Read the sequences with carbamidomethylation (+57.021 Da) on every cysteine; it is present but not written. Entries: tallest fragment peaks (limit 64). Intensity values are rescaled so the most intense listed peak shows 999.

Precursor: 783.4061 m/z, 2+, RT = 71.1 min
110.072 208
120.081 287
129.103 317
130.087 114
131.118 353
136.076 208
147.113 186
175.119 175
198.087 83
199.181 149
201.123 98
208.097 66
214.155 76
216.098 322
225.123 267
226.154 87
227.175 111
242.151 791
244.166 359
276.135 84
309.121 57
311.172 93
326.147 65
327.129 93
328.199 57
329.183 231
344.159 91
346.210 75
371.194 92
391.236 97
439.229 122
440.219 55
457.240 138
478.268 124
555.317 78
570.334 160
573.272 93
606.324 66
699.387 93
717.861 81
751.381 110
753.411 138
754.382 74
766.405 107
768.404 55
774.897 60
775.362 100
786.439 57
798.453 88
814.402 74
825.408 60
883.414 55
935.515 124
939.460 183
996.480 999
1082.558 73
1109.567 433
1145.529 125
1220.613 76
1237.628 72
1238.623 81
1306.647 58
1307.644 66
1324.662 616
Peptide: IQSQIGGEFQSFPK, possible or LQSQIGGEFQSFPK, possible
I/L variants: identical fragment masses.
Measured neutral mass: 1564.798 Da
Explained peaks under the best match:
| m/z | ion |
|---|---|
| 996.480 | y9 |
| 242.151 | b2 |
| 1324.662 | y12 |
| 1109.567 | y10 |
| 244.166 | y2 |
| 216.098 | internal QS |
| 129.103 | y1-H2O |
| 120.081 | Imm-F |
| 225.123 | b2-NH3 |
| 329.183 | b3 |
| 147.113 | y1 |
| 939.460 | y8 |
| 457.240 | b4 |
| 478.268 | y4 |
| 439.229 | b4-H2O |
| 130.087 | y1-NH3 |
| 391.236 | y3 |
| 311.172 | b3-H2O |
| 344.159 | internal QSQ |
| 226.154 | y2-H2O |
| 276.135 | internal FQ |
| 198.087 | internal QS-H2O |
| 717.861 | y13-H2O²⁺ |
| 1238.623 | y11 13C |
| 214.155 | a2 |
| 1237.628 | y11 |
| 1307.644 | y12-NH3 |
| 606.324 | y5 |
| 326.147 | internal QSQ-H2O |
| 774.897 | p-NH3²⁺ |
| 1306.647 | y12-H2O |
| 440.219 | b4-NH3 |

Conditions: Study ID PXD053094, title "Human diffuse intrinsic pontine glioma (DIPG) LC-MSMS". The sample under study is from Homo sapiens. Whole-cell lysates of DIPG cells immunoprecipitated with anti-Flag affinity gel, eluates run on SDS-PAGE, Coomassie-stained bands excised, in-gel digested and analysed by LC-MS/MS on a Q Exactive HF; database search against human UniProt at 1% FDR. Conditions of this sample: material: anti-Flag immunoprecipitate from whole-cell lysate; extract: Flag affinity pull-down, SDS-PAGE gel bands. Proteins were cut into peptides with trypsin. Fragmentation was carried out by HCD, with Q Exactive HF as the instrument.